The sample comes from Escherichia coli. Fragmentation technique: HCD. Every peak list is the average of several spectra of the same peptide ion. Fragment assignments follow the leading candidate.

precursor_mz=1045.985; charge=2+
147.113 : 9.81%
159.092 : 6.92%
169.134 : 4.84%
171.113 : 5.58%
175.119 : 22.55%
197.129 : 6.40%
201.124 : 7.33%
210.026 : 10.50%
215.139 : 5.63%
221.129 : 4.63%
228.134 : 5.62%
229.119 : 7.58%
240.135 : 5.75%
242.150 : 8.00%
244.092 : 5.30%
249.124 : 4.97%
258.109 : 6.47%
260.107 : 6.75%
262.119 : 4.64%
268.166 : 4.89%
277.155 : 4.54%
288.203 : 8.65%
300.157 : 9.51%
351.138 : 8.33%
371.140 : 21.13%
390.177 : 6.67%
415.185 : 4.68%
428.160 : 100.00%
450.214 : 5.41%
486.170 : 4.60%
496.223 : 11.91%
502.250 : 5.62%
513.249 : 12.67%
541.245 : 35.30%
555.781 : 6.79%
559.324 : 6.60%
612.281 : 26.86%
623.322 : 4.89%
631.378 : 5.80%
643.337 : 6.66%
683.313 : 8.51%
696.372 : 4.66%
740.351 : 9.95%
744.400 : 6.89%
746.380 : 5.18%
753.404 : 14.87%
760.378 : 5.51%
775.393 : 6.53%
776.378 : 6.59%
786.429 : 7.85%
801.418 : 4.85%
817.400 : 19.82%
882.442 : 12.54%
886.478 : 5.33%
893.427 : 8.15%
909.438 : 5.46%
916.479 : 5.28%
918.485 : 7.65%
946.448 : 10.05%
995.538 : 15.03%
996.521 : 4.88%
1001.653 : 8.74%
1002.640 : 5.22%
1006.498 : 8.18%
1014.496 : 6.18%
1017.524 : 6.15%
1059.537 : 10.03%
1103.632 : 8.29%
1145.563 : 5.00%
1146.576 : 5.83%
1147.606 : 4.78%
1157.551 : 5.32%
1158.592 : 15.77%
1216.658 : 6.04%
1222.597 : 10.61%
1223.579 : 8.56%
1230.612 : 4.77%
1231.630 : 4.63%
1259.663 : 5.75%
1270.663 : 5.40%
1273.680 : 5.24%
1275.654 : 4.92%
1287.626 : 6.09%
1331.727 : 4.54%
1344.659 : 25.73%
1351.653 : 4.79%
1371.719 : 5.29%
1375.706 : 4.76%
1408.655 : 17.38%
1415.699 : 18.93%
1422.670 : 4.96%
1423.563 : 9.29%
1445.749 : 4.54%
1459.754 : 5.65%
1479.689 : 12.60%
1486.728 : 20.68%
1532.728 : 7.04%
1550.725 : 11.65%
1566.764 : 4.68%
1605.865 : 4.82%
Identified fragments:
y1: 175.12
y2: 288.20
y5: 623.32
y6: 760.38
y7: 817.40
y8: 946.45
y9: 1059.54
y10: 1222.60
y11: 1351.65
y12: 1408.66
y13: 1479.69
y14: 1550.73
b3: 371.14
b4: 428.16
b5: 541.25
b6: 612.28
b7: 683.31
b8: 740.35
y5-CH4SO: 559.32
y6-CH4SO: 696.37
y7-CH4SO: 753.40
y8-CH4SO: 882.44
y9-CH4SO: 995.54
y10-CH4SO: 1158.59
y11-CH4SO: 1287.63
y12-CH4SO: 1344.66
y13-CH4SO: 1415.70
y14-CH4SO: 1486.73
y14-H2O: 1532.73
y17-NH3^2+: 909.44
a5: 513.25
int GLA: 242.15
int AGE: 258.11
int LEG: 300.16
Possible identities: {"C[+39.9949]LNGLAAGEYLEGHTSM[+15.9949]IR": "99%"}
Modifications: cyclised carbamidomethylation on C1 and oxidation on M17; Calculated monoisotopic mass: 2089.9561 Da; Source protein: Gamma-aminobutyraldehyde dehydrogenase (patD, P77674); Species: Escherichia coli